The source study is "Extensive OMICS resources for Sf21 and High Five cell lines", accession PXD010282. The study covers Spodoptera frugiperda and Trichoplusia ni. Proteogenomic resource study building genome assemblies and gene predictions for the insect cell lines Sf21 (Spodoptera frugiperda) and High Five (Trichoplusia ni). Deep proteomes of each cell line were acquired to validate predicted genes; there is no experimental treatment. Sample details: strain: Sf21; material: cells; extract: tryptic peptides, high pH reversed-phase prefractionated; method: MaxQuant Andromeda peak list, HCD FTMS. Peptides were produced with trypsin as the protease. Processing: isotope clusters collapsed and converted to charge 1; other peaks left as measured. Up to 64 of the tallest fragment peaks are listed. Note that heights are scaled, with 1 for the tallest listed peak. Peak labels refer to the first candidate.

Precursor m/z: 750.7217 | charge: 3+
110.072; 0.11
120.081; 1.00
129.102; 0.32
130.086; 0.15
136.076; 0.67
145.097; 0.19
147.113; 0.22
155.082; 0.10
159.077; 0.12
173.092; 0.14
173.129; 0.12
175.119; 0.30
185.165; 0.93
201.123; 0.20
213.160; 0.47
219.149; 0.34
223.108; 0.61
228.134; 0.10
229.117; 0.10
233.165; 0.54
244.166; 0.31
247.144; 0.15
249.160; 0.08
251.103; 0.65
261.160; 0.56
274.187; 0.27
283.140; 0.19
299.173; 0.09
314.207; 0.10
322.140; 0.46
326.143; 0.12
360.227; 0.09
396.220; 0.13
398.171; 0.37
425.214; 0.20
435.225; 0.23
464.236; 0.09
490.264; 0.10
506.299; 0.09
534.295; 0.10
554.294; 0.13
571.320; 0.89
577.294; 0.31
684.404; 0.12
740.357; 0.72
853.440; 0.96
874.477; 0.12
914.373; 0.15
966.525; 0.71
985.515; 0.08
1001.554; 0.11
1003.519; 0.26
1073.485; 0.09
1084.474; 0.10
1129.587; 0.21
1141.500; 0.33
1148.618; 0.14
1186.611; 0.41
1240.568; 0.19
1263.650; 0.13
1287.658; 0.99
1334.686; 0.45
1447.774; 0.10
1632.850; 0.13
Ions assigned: 147.113: y1, 244.166: y2, 1001.554: y8, 1148.618: y9, 1263.650: y10, 1334.686: y11, 1447.774: y12, 1632.850: y14, 173.092: b2, 129.102: y1-18, 130.086: y1-17, 155.082: b2-18, 145.097: a2, 299.173: LNA internal, 120.081: Imm-F, 136.076: Imm-Y
Match: ATTGSSLNAIADFYQNRPVPK (prob. 0.90)
Molecular formula: C99H156N28O32; Monoisotopic mass: 2249.1440 Da; Share of listed intensity explained: 22%; Bond coverage: 9 of 20; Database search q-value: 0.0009; Neutral mass: 2249.143 Da; Order taken from the database: A1-T2, T3-L7, N8-A9, Y14-V19